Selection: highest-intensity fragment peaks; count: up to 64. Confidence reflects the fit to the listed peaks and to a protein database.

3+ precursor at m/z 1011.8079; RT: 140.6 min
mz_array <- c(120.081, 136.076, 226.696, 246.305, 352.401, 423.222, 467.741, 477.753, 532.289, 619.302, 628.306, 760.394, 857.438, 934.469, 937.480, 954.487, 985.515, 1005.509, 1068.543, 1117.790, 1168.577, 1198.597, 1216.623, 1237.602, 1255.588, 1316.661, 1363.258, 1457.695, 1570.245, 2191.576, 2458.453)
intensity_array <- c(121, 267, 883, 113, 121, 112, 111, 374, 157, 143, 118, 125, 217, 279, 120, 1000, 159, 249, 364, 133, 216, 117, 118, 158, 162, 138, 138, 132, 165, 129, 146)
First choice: RSATELFEAYSMAEMTFNPPVESSNPK - highly likely, 90%
PTMs: none
Chemical formula: C132H201N33O45S2
Monoisotopic mass: 3032.3896 Da
Mass error: +4.1 ppm
Matched intensity: 65%
Backbone bonds with an ion: 10 of 26
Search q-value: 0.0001
Neutral mass: 3032.402 Da
Fragment annotation: Imm-F 120.08; Imm-Y 136.08; b8²⁺ 467.74; y9²⁺ 477.75; b11-H2O²⁺ 619.30; b11²⁺ 628.31; y7 760.39; y8 857.44; b8 934.47; y9-NH3 937.48; y9 954.49; b9 1005.51; y10 1068.54; b10 1168.58; y11-NH3 1198.60; b11-H2O 1237.60; b11 1255.59; y12 1316.66; b13 1457.70

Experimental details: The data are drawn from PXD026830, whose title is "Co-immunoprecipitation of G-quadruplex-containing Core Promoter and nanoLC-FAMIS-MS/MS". Organism(s): Homo sapiens. Recorded for this sample: strain: HEK293T; material: nuclear extract; extract: pull-down with biotinylated G4-containing core promoter DNA; treatment: vehicle (DMSO). Digested with trypsin. Peptides were fragmented with HCD and the spectra were recorded on Orbitrap Exploris 480.